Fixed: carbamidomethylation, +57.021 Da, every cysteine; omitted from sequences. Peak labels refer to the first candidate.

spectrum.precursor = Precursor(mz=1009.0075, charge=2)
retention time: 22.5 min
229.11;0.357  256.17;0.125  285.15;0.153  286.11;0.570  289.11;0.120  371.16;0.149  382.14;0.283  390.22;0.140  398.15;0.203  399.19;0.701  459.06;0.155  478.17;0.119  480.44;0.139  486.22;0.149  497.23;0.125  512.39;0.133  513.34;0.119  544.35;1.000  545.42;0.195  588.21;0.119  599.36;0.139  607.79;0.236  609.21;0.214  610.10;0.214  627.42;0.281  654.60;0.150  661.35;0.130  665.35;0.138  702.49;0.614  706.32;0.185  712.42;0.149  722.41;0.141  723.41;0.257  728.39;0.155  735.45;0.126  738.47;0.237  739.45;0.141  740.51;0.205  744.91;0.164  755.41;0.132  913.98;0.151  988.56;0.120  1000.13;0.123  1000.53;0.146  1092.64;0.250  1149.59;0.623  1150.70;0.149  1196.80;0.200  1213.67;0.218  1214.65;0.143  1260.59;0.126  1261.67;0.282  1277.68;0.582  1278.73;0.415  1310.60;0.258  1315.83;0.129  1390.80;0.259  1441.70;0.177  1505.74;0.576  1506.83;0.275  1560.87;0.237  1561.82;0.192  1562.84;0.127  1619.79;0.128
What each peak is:
289.11	y3+ +AAK
390.22	y4+ +T
544.35	y6+ +PG
702.49	y8+ +GT
1092.64	y12+
1149.59	y13+ +G
1277.68	y14+ +Q
1390.80	y15+ +I
1505.74	y16+ +D
229.11	b2+ +NN
286.11	b3+ +G
399.19	b4+ +L
512.39	b5+ +I
627.42	b6+ +D
740.51	b7+ +I
1315.83	b13+
1260.59	y14-NH3+
382.14	b4-NH3+
609.21	b6-H2O+
722.41	b7-H2O+
723.41	b7-NH3+
371.16	a4+
599.36	a6+
712.42	a7+
1000.13	prec-H2O++
545.42	y6+ M+1
1150.70	y13+ M+1
1278.73	y14+ M+1
1506.83	y16+ M+1
Proposed sequence: NNGLIDIQGGSM[Oxidation]VGTPGTAAK (0.99)
Mods: oxidation on M12
Calculated mass: 2015.9946 Da
Explained intensity: 61%
Backbone bonds with an ion: 12 of 20
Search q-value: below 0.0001

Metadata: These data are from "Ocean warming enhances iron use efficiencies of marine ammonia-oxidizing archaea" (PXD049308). The sample is from Nitrosopumilus maritimus SCM1. The sample: strain: SCM1; material: whole cells; medium: trace metal clean medium with 1 mM ammonia. Proteins were cut into peptides with trypsin. Instrument = Orbitrap Fusion. MS2 resolution: low (0.5 m/z tolerance).